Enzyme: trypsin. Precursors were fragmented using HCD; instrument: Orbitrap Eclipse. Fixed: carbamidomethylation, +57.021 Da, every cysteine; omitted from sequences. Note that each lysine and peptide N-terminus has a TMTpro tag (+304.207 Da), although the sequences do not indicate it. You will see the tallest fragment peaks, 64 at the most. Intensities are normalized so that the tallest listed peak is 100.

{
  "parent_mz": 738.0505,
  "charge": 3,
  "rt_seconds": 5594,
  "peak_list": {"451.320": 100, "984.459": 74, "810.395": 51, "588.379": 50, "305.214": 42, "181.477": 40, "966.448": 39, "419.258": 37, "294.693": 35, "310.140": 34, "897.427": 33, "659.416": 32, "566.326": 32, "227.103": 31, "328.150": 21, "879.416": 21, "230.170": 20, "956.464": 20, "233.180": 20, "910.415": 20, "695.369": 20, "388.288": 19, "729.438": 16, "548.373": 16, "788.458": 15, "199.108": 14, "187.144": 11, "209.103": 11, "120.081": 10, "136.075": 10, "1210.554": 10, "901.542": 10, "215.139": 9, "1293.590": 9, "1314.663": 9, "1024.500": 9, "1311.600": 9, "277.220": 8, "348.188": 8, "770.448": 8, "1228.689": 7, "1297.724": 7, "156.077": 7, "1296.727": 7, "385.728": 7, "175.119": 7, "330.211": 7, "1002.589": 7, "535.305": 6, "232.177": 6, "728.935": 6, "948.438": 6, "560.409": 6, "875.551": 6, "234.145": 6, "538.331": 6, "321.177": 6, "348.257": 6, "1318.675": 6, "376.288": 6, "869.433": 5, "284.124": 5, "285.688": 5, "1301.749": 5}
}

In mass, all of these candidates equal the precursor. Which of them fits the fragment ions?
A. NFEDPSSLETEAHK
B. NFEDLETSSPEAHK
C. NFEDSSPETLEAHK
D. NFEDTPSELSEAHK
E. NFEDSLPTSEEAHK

Candidate C.

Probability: 99%
Identified fragments: y1 at 451.32, y2 at 588.38, y2^2 at 294.69, y3 at 659.42, y3^2 at 330.21, y4 at 788.46, y5 at 901.54, y6 at 1002.59, y8 at 1228.69, b1 at 419.26, b2 at 566.33, b3 at 695.37, b4 at 810.40, b5 at 897.43, b6 at 984.46, b8 at 1210.55, b9 at 1311.60, y4-H2O at 770.45, y4-H2O^2 at 385.73, b5-H2O at 879.42, b6-H2O at 966.45, b9-H2O at 1293.59, a2 at 538.33, a5 at 869.43, a6 at 956.46, internal TL-CO at 187.14, internal PE-CO at 199.11, internal AH at 209.10, internal TL at 215.14, internal PE at 227.10, internal PET-H2O at 310.14, internal PET at 328.15, imm(F) at 120.08, cleaved tag at 305.21